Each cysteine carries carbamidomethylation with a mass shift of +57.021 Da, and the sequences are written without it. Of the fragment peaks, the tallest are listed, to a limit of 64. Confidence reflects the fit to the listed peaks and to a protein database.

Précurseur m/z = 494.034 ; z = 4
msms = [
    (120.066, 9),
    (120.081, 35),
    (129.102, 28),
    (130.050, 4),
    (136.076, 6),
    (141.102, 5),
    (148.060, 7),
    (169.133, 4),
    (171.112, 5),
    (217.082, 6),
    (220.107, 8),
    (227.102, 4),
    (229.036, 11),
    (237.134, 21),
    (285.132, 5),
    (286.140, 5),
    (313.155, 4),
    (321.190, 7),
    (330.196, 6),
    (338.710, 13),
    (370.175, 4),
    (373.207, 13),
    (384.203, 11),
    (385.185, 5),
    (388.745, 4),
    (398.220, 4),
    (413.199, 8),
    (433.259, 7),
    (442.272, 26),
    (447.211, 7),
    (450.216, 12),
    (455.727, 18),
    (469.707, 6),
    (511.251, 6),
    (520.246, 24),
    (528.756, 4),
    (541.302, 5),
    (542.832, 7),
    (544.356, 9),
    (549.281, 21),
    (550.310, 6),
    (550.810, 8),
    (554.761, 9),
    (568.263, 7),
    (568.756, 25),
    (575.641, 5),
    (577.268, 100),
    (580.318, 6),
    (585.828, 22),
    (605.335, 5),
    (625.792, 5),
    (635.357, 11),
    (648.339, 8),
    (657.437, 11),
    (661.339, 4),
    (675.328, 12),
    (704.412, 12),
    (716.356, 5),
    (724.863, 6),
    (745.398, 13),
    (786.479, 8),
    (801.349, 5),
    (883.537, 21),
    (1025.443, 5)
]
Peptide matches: {"KGKGFSVVADTPELQRIK": "90%"}
Elemental formula: C88H149N25O26 | Calculated monoisotopic mass: 1972.1106 Da | Matched intensity: 31% | Backbone bonds with an ion: 8 of 17 | Measured neutral mass: 1972.107 Da | Order not shown by the fragments: K1-S6, D10-T11, Q15-K18
Matched peaks: Imm-F at 120.081 | y1-H2O at 129.102 | internal VAD at 286.140 | y7-H2O^2 at 433.259 | y7^2 at 442.272 | y9-H2O^2 at 541.302 | y4 at 544.356 | y9^2 at 550.310 | y9^2 13C at 550.810 | y10^2 at 585.828 | b6 at 605.335 | y11^2 at 635.357 | y5 at 657.437 | b7 at 704.412 | y6 at 786.479 | y7 at 883.537

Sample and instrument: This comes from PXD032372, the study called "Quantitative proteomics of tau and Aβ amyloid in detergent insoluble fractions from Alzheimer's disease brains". The sample analysed here came from Homo sapiens. Sample conditions: material: frontal cortex; clinical group: Alzheimer's disease. Enzymatic digestion was performed using Lys-N. Spectra were acquired by HCD fragmentation; the instrument was Orbitrap Eclipse.